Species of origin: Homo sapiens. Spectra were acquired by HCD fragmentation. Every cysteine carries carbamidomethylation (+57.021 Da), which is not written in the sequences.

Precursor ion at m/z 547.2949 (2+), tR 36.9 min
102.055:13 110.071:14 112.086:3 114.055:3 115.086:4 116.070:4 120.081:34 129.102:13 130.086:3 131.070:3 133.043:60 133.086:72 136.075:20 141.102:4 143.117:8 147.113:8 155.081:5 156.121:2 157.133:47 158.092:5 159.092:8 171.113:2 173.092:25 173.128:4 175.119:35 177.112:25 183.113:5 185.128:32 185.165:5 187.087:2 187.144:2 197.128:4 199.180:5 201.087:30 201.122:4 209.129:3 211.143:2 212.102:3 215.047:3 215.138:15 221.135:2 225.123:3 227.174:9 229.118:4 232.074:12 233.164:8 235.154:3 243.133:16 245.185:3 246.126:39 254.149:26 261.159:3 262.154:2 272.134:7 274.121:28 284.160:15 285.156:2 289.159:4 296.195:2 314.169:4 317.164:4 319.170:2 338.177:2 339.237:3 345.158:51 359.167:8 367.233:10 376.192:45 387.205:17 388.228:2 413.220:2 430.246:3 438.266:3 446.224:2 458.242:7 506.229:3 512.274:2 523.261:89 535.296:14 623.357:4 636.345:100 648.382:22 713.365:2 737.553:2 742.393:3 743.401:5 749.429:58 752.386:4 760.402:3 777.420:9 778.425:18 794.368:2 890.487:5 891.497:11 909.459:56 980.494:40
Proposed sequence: IACLLFGGSR
Match probability: 99%
Close rivals: none
PTMs: only the fixed ones
Formula: C48H80N14O13S
Monoisotopic mass: 1092.5750 Da
Precursor mass error: +0.2 ppm
Share of listed intensity explained: 60%
Backbone bonds with an ion: 9 of 9
Protein match: DNA replication licensing factor MCM5 (MCM5, P33992)
Position in protein: 353-362
Measured neutral mass: 1092.575 Da
Identified fragments:
175.119 → y1+
262.154 → y2+
319.170 → y3+
376.192 → y4+
523.261 → y5+
636.345 → y6+
749.429 → y7+
909.459 → y8+
980.494 → y9+
185.128 → b2+
345.158 → b3+
458.242 → b4+
158.092 → y1-NH3+
359.167 → y4-NH3+
506.229 → y5-NH3+
446.224 → y8-H2O++
157.133 → a2+
317.164 → a3+
430.246 → a4+
199.180 → internal-LL-CO
227.174 → internal-LL
232.074 → internal-AC
233.164 → internal-LF-CO
246.126 → internal-CL-CO
261.159 → internal-LF
274.121 → internal-CL
387.205 → internal-CLL
112.086 → immonium R-NH3
120.081 → immonium F
133.043 → immonium C(cam)
Likely also present: AEIELFVNR, 2+, precursor 545.80. Ions: b2+ 201.087, y2+ 289.159, b3+ 314.169, y3+ 388.228, y4+ 535.296, y5+ 648.382, y6+ 777.420